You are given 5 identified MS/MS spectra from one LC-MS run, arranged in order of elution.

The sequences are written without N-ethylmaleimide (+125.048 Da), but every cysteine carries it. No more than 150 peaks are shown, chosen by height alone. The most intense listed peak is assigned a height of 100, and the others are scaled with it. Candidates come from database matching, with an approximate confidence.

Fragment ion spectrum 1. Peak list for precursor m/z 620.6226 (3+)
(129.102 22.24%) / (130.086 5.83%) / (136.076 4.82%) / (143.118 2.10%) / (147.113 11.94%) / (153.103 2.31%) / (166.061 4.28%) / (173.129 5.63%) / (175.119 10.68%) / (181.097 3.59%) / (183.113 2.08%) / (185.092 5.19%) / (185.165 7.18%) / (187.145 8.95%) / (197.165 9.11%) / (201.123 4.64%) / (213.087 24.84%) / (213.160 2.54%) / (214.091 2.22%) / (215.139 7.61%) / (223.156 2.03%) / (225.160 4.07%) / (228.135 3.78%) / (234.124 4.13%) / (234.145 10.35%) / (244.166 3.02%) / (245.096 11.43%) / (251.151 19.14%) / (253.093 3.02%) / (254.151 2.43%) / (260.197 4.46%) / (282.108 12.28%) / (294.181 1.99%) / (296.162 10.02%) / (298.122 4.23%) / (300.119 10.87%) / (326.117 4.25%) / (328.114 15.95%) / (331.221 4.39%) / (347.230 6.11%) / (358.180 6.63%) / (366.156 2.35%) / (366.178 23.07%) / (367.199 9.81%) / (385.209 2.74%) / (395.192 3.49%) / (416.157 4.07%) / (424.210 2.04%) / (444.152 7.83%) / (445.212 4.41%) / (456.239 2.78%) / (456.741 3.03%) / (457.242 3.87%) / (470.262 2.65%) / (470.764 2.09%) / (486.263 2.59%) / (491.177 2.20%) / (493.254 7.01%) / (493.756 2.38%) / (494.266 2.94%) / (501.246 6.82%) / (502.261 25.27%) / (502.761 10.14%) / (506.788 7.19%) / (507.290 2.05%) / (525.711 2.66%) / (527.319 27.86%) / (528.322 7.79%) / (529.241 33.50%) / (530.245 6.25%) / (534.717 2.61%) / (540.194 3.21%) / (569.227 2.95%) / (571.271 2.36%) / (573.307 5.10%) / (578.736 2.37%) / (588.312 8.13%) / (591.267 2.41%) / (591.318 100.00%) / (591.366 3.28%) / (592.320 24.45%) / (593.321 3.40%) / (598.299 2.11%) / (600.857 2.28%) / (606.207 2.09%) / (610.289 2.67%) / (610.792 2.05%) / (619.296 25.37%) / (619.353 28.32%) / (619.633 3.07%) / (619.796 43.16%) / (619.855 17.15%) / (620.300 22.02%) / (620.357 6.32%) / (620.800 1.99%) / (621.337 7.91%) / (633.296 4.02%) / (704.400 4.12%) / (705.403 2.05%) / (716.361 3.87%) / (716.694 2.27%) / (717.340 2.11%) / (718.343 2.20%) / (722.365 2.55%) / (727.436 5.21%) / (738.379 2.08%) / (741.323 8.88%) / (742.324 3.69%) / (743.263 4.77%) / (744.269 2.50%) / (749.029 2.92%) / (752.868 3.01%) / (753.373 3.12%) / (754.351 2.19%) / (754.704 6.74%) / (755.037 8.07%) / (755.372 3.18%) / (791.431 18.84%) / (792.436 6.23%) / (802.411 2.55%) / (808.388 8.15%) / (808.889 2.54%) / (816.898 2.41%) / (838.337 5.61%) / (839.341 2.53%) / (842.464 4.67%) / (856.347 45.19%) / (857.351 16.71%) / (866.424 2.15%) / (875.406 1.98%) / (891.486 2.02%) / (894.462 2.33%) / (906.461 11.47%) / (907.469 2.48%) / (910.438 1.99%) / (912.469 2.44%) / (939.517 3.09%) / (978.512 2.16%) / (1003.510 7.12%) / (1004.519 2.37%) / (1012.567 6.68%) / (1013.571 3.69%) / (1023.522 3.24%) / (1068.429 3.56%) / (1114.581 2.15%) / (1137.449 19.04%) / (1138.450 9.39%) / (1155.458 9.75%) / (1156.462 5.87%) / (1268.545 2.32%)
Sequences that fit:
- IHDYPDDPDSIPM(ox)ISK as its M+1 isotope | 99%
Calculated mass: 1857.8455 Da
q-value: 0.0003
Observed mass: 1858.846 Da (M+1 peak)
Peak labels: 129.102 -> y1-H2O, 130.086 -> y1-NH3, 136.076 -> imm Y, 147.113 -> y1, 173.129 -> int SI-CO, 183.113 -> int SI-H2O, 185.092 -> int PD-CO, 201.123 -> int SI, 213.087 -> int PD, 214.091 -> int PD isotope, 223.156 -> a2, 234.145 -> y2, 245.096 -> int PM(ox), 251.151 -> b2, 253.093 -> int HD, 282.108 -> int PDS-H2O, 296.162 -> y5^2, 300.119 -> int PDS, 328.114 -> int PDD, 347.230 -> y3, 358.180 -> int IPM(ox), 366.178 -> b3, 416.157 -> int HDY, 445.212 -> int SIPM(ox), 470.262 -> y9-CH4SO^2, 470.764 -> y9-CH4SO^2 isotope, 491.177 -> int DYPD, 493.254 -> y9-H2O^2, 493.756 -> y9-H2O^2 isotope, 494.266 -> y4, 501.246 -> a4, 502.261 -> y9^2, 502.761 -> y9^2 isotope, 525.711 -> b9-H2O^2, 527.319 -> y5-CH4SO, 528.322 -> y5-CH4SO isotope, 529.241 -> b4, 530.245 -> b4 isotope, 534.717 -> b9^2, 540.194 -> int PDDPD, 569.227 -> b10-H2O^2, 573.307 -> y5-H2O, 591.318 -> y5, 592.320 -> y5 isotope, 593.321 -> y5 2nd isotope, 704.400 -> y6, 705.403 -> y6 isotope, 727.436 -> y7-CH4SO, 741.323 -> b6, 742.324 -> b6 isotope, 791.431 -> y7, 792.436 -> y7 isotope, 838.337 -> b7-H2O, 839.341 -> b7-H2O isotope, 842.464 -> y8-CH4SO, 856.347 -> b7, 857.351 -> b7 isotope, 906.461 -> y8, 907.469 -> y8 isotope, 939.517 -> y9-CH4SO, 1003.510 -> y9, 1004.519 -> y9 isotope, 1068.429 -> b9, 1137.449 -> b10-H2O, 1138.450 -> b10-H2O isotope, 1155.458 -> b10, 1156.462 -> b10 isotope, 1268.545 -> b11

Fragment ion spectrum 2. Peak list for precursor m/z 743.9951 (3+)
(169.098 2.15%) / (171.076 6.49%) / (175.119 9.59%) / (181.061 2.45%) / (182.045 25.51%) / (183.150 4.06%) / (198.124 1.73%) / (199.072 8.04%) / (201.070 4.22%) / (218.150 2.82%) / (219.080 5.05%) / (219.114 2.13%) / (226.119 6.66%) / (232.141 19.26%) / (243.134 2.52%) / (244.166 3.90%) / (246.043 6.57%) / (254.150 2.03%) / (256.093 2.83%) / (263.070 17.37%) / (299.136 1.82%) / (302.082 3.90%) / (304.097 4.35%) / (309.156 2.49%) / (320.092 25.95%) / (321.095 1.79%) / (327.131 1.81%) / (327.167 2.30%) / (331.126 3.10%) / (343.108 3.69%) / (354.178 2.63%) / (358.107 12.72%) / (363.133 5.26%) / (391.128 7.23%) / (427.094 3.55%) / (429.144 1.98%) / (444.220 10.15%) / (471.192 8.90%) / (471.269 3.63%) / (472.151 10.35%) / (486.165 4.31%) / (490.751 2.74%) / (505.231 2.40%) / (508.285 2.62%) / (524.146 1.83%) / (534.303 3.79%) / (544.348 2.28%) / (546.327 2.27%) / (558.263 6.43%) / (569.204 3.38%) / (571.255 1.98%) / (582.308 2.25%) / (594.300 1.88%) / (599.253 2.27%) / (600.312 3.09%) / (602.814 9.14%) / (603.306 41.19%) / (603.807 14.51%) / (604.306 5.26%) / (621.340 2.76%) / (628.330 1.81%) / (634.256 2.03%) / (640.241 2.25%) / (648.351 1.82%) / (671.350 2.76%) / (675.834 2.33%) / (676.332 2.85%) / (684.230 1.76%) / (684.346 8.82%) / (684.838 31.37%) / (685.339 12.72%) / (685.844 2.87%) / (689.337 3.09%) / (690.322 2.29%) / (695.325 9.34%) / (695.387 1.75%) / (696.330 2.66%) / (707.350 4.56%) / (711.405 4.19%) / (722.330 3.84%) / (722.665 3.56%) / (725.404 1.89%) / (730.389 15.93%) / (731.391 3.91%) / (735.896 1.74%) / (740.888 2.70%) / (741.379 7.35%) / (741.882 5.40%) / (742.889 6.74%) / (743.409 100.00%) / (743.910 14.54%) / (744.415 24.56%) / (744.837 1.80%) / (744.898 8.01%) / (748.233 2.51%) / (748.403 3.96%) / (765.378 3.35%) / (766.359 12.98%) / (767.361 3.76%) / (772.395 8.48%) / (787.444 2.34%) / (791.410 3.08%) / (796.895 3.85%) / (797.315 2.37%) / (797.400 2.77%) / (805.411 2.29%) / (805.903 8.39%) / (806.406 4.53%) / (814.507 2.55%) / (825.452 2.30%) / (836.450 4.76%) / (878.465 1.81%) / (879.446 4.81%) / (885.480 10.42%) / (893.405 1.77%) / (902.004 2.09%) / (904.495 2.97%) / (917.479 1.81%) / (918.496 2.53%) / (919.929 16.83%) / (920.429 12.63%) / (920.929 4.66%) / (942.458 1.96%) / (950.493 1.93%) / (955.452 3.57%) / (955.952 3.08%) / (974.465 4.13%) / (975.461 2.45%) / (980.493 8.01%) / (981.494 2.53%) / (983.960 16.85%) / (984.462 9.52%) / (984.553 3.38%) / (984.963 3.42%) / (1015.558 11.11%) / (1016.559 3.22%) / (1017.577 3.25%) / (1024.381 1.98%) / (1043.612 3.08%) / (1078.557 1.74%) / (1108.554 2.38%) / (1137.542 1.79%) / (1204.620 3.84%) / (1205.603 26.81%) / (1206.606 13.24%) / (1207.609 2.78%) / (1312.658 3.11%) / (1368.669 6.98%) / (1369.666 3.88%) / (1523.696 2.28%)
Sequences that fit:
- DM(ox)GACEIYPQTIAHNPN(deam)GR as its M+1 isotope | 90%
Calculated mass: 2227.9627 Da
Observed mass: 2228.963 Da (M+1 peak)
Peak labels: 175.119 -> y1, 198.124 -> int PQ-CO, 199.072 -> b2-CH4SO, 226.119 -> int PQ, 232.141 -> y2, 243.134 -> int EI, 256.093 -> b3-CH4SO, 263.070 -> b2, 302.082 -> b3-H2O, 309.156 -> int PQT-H2O, 320.092 -> b3, 321.095 -> b3 isotope, 327.131 -> b4-CH4SO, 327.167 -> int PQT, 358.107 -> int CE, 363.133 -> a4, 391.128 -> b4, 429.144 -> int ACE, 444.220 -> y4, 471.192 -> int CEI, 486.165 -> int GACE, 490.751 -> y9^2, 558.263 -> y5, 594.300 -> y11-H2O^2, 603.306 -> y11^2, 603.807 -> y11^2 isotope, 604.306 -> y11^2 2nd isotope, 634.256 -> int CEIY, 648.351 -> int PQTIAH, 675.834 -> y12-H2O^2, 676.332 -> y12-H2O^2 isotope, 684.230 -> b6-CH4SO, 684.838 -> y12^2, 685.339 -> y12^2 isotope, 685.844 -> y12^2 2nd isotope, 695.325 -> y6, 696.330 -> y6 isotope, 722.330 -> precursor-CH4SO^3, 722.665 -> precursor-CH4SO^3 isotope, 741.379 -> y13^2, 741.882 -> y13^2 isotope, 748.233 -> b6, 766.359 -> y7, 767.361 -> y7 isotope, 796.895 -> y14-H2O^2, 797.315 -> b7-CH4SO, 797.400 -> y14-H2O^2 isotope, 805.903 -> y14^2, 806.406 -> y14^2 isotope, 879.446 -> y8, 919.929 -> y15^2, 920.429 -> y15^2 isotope, 920.929 -> y15^2 2nd isotope, 955.452 -> y16^2, 955.952 -> y16^2 isotope, 980.493 -> y9, 981.494 -> y9 isotope, 983.960 -> y17^2, 984.462 -> y17^2 isotope, 984.963 -> y17^2 2nd isotope, 1024.381 -> b8, 1108.554 -> y10, 1205.603 -> y11, 1206.606 -> y11 isotope, 1207.609 -> y11 2nd isotope, 1368.669 -> y12, 1369.666 -> y12 isotope

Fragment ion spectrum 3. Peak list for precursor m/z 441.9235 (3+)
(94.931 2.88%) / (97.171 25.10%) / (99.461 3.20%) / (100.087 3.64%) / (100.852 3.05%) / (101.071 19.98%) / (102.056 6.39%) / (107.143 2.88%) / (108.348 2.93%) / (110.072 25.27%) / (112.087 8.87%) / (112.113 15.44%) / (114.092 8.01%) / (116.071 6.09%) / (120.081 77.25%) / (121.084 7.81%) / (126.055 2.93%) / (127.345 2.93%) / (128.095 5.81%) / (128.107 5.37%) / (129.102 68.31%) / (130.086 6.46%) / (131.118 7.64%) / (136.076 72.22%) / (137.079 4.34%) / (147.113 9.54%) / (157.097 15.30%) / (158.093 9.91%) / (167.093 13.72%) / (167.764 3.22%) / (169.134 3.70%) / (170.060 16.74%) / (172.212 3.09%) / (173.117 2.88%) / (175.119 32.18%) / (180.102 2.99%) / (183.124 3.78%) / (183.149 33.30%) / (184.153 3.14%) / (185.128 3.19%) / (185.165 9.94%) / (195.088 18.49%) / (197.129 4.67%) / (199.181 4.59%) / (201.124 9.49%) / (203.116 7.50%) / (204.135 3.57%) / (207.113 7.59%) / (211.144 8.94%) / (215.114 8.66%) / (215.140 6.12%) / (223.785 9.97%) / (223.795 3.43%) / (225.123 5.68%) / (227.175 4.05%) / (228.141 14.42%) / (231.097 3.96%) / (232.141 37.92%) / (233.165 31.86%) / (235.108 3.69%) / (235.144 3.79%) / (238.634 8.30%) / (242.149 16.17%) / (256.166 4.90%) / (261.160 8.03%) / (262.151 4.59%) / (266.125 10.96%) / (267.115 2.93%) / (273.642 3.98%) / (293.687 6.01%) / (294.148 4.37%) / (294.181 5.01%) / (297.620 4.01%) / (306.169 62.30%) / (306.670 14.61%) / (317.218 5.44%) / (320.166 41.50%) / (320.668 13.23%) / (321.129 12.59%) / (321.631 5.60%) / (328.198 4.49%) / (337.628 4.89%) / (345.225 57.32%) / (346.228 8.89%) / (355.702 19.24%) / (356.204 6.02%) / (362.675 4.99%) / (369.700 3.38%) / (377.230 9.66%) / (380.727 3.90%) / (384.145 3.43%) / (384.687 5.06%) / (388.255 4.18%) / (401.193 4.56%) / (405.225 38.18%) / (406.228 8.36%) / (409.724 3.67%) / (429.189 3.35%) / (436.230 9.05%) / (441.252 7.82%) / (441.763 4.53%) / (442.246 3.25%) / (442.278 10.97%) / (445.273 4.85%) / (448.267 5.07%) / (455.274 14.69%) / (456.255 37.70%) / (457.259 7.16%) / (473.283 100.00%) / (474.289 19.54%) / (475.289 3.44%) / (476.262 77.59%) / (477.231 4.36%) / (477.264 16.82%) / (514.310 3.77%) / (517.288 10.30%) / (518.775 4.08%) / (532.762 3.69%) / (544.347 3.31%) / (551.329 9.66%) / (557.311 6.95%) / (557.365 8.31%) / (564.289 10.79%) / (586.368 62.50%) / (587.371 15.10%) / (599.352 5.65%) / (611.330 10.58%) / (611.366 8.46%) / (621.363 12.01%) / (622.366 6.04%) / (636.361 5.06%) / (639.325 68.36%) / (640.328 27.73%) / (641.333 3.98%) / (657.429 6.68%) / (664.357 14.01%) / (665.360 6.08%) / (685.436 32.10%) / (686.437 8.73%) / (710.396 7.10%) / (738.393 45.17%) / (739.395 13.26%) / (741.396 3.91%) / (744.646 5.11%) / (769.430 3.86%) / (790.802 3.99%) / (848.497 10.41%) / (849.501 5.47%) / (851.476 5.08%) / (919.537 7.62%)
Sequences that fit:
- (+26)-ALGHAYVIQLGR | 85%
Calculated mass: 1322.7459 Da
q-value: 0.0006
Observed mass: 1322.749 Da
Peak labels: 101.071 -> imm Q, 110.072 -> imm H, 112.087 -> imm R-NH3, 136.076 -> imm Y, 137.079 -> imm Y isotope, 158.093 -> y1-NH3, 167.093 -> int GH-CO, 173.117 -> y3^2, 175.119 -> y1, 183.149 -> a2, 184.153 -> a2 isotope, 195.088 -> int GH, 203.116 -> b4^2, 207.113 -> int AY-CO, 211.144 -> b2, 215.114 -> y2-NH3, 232.141 -> y2, 235.108 -> int AY, 238.634 -> b5^2, 242.149 -> int IQ, 266.125 -> int GHA, 293.687 -> y5^2, 320.166 -> b6^2, 320.668 -> b6^2 isotope, 328.198 -> y3-NH3, 345.225 -> y3, 346.228 -> y3 isotope, 369.700 -> b7^2, 377.230 -> a4, 405.225 -> b4, 406.228 -> b4 isotope, 429.189 -> int GHAY, 448.267 -> a5, 455.274 -> y4-H2O, 456.255 -> y4-NH3, 457.259 -> y4-NH3 isotope, 473.283 -> y4, 474.289 -> y4 isotope, 475.289 -> y4 2nd isotope, 476.262 -> b5, 477.264 -> b5 isotope, 557.311 -> y10^2, 586.368 -> y5, 587.371 -> y5 isotope, 611.330 -> a6, 639.325 -> b6, 640.328 -> b6 isotope, 641.333 -> b6 2nd isotope, 685.436 -> y6, 686.437 -> y6 isotope, 710.396 -> a7, 738.393 -> b7, 739.395 -> b7 isotope, 848.497 -> y7, 849.501 -> y7 isotope, 851.476 -> b8, 919.537 -> y8

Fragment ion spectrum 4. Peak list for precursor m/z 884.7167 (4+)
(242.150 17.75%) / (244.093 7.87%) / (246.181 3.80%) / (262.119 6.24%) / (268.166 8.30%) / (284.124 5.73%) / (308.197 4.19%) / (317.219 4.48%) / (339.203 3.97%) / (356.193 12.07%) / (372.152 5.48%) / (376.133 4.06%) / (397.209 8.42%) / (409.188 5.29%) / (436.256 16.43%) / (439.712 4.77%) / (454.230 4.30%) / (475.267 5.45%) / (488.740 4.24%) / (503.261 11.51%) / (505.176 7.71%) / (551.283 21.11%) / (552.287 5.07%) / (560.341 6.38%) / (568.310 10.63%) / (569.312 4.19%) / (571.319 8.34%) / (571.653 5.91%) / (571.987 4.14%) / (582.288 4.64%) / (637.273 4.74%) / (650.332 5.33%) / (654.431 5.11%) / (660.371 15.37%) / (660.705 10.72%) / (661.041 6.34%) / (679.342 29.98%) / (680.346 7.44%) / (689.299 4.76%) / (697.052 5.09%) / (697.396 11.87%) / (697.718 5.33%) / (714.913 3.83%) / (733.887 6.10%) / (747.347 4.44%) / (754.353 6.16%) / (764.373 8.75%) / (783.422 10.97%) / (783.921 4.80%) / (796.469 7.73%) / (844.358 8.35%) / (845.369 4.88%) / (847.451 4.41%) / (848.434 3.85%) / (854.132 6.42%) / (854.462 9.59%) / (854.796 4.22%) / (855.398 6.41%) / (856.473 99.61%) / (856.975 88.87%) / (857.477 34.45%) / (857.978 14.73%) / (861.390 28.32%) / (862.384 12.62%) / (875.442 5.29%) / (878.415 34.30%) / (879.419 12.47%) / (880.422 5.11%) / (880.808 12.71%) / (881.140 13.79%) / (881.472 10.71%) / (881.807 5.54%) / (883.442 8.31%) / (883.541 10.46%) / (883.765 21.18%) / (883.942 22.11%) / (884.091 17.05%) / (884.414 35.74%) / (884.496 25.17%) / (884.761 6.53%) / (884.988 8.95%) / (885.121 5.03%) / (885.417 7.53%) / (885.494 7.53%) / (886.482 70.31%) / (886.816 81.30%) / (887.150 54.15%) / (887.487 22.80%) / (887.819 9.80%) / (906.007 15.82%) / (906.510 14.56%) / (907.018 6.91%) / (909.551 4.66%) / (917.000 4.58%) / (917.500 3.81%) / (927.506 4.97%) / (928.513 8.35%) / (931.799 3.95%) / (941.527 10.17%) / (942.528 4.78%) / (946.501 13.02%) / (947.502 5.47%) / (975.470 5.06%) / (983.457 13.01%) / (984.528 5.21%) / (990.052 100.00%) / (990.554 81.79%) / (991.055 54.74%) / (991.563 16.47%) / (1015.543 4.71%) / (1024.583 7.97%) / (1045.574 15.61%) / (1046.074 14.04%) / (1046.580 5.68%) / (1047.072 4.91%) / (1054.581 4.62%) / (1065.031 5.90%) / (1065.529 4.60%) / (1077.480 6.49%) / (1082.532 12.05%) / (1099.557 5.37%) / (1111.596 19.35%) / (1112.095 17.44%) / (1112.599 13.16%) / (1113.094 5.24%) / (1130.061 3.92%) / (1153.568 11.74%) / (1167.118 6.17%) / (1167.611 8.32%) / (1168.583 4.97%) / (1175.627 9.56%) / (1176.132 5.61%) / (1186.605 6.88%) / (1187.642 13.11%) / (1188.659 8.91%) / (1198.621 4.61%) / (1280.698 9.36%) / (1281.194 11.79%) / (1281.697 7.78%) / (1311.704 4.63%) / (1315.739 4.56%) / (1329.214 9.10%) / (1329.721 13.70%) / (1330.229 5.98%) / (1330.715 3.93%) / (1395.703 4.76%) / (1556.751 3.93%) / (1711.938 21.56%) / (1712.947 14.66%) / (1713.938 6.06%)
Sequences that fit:
- IQNFFNNPPLQDQPAVPGELKYDIVHSGVAVK as its M+1 isotope | 99%
Calculated mass: 3533.8307 Da
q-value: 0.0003
Observed mass: 3534.838 Da (M+1 peak)
Peak labels: 242.150 -> b2, 244.093 -> int QD, 246.181 -> y2, 262.119 -> int NF, 268.166 -> int PAV, 284.124 -> int PGE, 308.197 -> int PPL, 317.219 -> y3, 339.203 -> int PLQ, 356.193 -> b3, 372.152 -> int QDQ, 397.209 -> int PGEL, 409.188 -> int NFF, 436.256 -> int PPLQ, 454.230 -> int PLQD, 475.267 -> a4, 503.261 -> b4, 551.283 -> int PPLQD, 552.287 -> int PPLQD isotope, 560.341 -> y6, 571.319 -> y16^3, 571.653 -> y16^3 isotope, 571.987 -> y16^3 2nd isotope, 582.288 -> int PLQDQ, 650.332 -> b5, 660.371 -> y19^3, 660.705 -> y19^3 isotope, 661.041 -> y19^3 2nd isotope, 679.342 -> int PPLQDQ, 680.346 -> int PPLQDQ isotope, 697.396 -> y7, 714.913 -> y13^2, 747.347 -> b6-NH3, 764.373 -> b6, 796.469 -> y8, 854.132 -> y24^3, 854.462 -> y24^3 isotope, 854.796 -> y24^3 2nd isotope, 856.473 -> y16^2, 856.975 -> y16^2 isotope, 857.477 -> y16^2 2nd isotope, 857.978 -> y16^2 3rd isotope, 861.390 -> b7-NH3, 878.415 -> b7, 879.419 -> b7 isotope, 880.422 -> b7 2nd isotope, 886.482 -> y25^3, 886.816 -> y25^3 isotope, 887.150 -> y25^3 2nd isotope, 887.487 -> y25^3 3rd isotope, 906.007 -> y17^2, 906.510 -> y17^2 isotope, 907.018 -> y17^2 2nd isotope, 909.551 -> y9, 941.527 -> y18^2, 975.470 -> b8, 990.052 -> y19^2, 990.554 -> y19^2 isotope, 991.055 -> y19^2 2nd isotope, 991.563 -> y19^2 3rd isotope, 1024.583 -> y10, 1045.574 -> y20-NH3^2, 1046.074 -> y20-NH3^2 isotope, 1046.580 -> y20-NH3^2 2nd isotope, 1111.596 -> y21^2, 1112.095 -> y21^2 isotope, 1112.599 -> y21^2 2nd isotope, 1113.094 -> y21^2 3rd isotope, 1167.118 -> y22-NH3^2, 1167.611 -> y22-NH3^2 isotope, 1168.583 -> b10-NH3, 1175.627 -> y22^2, 1176.132 -> y22^2 isotope, 1187.642 -> y11, 1280.698 -> y24^2, 1281.194 -> y24^2 isotope, 1281.697 -> y24^2 2nd isotope, 1315.739 -> y12, 1329.214 -> y25^2, 1329.721 -> y25^2 isotope, 1330.229 -> y25^2 2nd isotope, 1556.751 -> b13, 1711.938 -> y16, 1712.947 -> y16 isotope, 1713.938 -> y16 2nd isotope

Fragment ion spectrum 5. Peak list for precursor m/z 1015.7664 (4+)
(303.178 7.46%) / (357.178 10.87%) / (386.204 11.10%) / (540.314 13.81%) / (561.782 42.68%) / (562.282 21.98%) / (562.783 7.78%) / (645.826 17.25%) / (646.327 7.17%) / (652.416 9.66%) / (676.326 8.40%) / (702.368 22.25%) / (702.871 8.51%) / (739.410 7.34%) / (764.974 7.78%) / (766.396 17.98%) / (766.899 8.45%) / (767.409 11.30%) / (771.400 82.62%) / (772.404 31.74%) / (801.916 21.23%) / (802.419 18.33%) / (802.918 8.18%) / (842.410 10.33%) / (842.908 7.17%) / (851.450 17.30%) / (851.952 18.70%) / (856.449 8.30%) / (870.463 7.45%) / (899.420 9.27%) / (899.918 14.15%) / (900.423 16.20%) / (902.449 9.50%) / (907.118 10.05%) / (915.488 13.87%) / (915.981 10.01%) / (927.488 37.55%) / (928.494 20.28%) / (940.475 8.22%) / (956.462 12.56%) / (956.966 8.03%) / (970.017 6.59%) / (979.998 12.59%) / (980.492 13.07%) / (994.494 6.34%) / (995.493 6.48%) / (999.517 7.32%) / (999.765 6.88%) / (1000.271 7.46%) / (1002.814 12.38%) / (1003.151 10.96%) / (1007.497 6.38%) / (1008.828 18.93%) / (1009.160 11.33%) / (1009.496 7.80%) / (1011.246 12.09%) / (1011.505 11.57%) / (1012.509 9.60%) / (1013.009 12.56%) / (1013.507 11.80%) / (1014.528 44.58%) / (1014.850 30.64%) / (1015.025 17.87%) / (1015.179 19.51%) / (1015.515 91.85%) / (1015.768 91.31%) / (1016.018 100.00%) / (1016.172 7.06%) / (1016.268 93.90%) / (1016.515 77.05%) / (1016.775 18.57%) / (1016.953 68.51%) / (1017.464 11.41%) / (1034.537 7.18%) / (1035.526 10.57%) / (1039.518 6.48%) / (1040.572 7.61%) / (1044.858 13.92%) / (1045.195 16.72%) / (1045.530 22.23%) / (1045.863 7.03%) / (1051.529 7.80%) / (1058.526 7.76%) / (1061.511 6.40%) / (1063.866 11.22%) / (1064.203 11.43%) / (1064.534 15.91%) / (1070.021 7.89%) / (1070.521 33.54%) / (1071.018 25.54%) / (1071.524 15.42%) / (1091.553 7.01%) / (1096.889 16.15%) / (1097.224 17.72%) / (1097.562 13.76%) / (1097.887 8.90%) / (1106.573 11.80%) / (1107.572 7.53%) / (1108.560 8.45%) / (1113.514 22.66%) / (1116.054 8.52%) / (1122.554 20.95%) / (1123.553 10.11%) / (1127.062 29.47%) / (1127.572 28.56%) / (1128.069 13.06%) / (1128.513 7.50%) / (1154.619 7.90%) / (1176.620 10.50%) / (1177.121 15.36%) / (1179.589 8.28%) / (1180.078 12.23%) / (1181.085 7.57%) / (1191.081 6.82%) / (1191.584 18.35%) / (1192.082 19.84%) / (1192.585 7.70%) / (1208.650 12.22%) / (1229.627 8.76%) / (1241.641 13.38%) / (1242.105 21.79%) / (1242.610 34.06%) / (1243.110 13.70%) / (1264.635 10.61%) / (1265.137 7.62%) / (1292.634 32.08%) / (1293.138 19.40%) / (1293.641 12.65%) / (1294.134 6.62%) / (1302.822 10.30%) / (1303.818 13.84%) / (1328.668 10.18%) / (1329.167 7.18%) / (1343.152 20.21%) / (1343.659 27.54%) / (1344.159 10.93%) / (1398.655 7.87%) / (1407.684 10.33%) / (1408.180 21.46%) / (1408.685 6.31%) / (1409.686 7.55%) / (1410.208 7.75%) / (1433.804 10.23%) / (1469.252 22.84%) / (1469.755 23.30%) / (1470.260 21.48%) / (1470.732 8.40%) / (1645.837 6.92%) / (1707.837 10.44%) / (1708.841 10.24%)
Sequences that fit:
- RLEAELGSHEPAIQAVQEAGEKLM(ox)DVSNLGVPEIEQR as its M+1 isotope | 99%
Calculated mass: 4058.0379 Da
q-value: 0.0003
Observed mass: 4059.036 Da (M+1 peak)
Peak labels: 303.178 -> y2, 357.178 -> int VQE, 386.204 -> y6^2, 561.782 -> b10^2, 562.282 -> b10^2 isotope, 562.783 -> b10^2 2nd isotope, 645.826 -> b12^2, 646.327 -> b12^2 isotope, 702.368 -> b13^2, 702.871 -> b13^2 isotope, 766.396 -> b14^2, 766.899 -> b14^2 isotope, 771.400 -> y6, 772.404 -> y6 isotope, 801.916 -> b15^2, 802.419 -> b15^2 isotope, 802.918 -> b15^2 2nd isotope, 851.450 -> b16^2, 851.952 -> b16^2 isotope, 856.449 -> b8, 870.463 -> y7, 907.118 -> b25^3, 927.488 -> y8, 928.494 -> y8 isotope, 979.998 -> b18^2, 980.492 -> b18^2 isotope, 999.517 -> precursor-CH4SO^4, 999.765 -> precursor-CH4SO^4 isotope, 1015.515 -> precursor^4, 1015.768 -> precursor^4 isotope, 1016.018 -> precursor^4 2nd isotope, 1016.268 -> precursor^4 3rd isotope, 1035.526 -> b20-NH3^2, 1040.572 -> y9, 1044.858 -> b29^3, 1045.195 -> b29^3 isotope, 1045.530 -> b29^3 2nd isotope, 1045.863 -> b29^3 3rd isotope, 1063.866 -> b30^3, 1064.203 -> b30^3 isotope, 1064.534 -> b30^3 2nd isotope, 1096.889 -> b31^3, 1097.224 -> b31^3 isotope, 1097.562 -> b31^3 2nd isotope, 1097.887 -> b31^3 3rd isotope, 1108.560 -> b21^2, 1122.554 -> b10, 1123.553 -> b10 isotope, 1154.619 -> y10, 1179.589 -> y21^2, 1241.641 -> y11, 1264.635 -> y23^2, 1265.137 -> y23^2 isotope, 1328.668 -> y24^2, 1329.167 -> y24^2 isotope, 1469.252 -> y27^2, 1469.755 -> y27^2 isotope, 1470.260 -> y27^2 2nd isotope

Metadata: This one is from Drosophila melanogaster. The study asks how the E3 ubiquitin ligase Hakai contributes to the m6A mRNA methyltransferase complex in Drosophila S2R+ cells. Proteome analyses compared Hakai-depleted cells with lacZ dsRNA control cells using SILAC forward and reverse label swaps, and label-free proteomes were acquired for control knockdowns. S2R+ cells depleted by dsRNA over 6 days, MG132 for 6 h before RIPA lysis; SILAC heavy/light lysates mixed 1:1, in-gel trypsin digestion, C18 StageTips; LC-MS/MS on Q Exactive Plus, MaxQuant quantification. The sample: strain: S2R+; material: cells; genotype: control knockdown (lacZ dsRNA). The digestion used trypsin. Instrument: Q Exactive Plus; fragmentation: HCD.